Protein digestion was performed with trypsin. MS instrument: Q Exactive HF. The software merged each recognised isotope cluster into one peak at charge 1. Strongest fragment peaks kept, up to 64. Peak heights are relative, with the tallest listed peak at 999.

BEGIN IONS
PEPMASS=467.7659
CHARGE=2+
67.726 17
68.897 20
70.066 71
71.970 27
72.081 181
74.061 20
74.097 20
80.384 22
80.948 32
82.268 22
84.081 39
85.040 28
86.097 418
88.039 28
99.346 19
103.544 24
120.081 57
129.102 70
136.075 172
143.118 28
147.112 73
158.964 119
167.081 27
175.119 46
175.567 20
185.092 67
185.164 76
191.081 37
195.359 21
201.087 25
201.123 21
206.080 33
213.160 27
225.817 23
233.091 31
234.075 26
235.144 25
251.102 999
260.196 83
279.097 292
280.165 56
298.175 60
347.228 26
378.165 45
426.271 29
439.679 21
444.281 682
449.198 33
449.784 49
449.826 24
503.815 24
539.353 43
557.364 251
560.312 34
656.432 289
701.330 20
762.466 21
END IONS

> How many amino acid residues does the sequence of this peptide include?
Length: 8 residues.

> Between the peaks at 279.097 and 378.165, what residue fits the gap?
For a gap of 99.068, the match is valine (V), with residue mass 99.068.

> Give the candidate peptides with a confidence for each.
DYVIPSIK [99%]

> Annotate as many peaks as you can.
70.066: P immonium; 72.081: V immonium; 84.081: K-NH3 immonium; 86.097: L/I immonium; 88.039: a1; 129.102: y1-H2O; 136.075: Y immonium; 147.112: y1; 167.081: int PS-H2O; 185.092: int PS; 185.164: int VI-CO; 201.123: int SI; 213.160: int VI; 251.102: a2; 260.196: y2; 279.097: b2; 280.165: int IPS-H2O; 298.175: int IPS; 347.228: y3; 378.165: b3; 426.271: y4-H2O; 444.281: y4; 539.353: y5-H2O; 557.364: y5; 656.432: y6

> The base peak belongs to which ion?
The ion observed at m/z 251.102 is a2. It represents the first 2 residues (DY), charge 1+, minus CO.

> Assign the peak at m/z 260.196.
mz=260.196; ion=y2; description=the last 2 residues (IK), charge 1+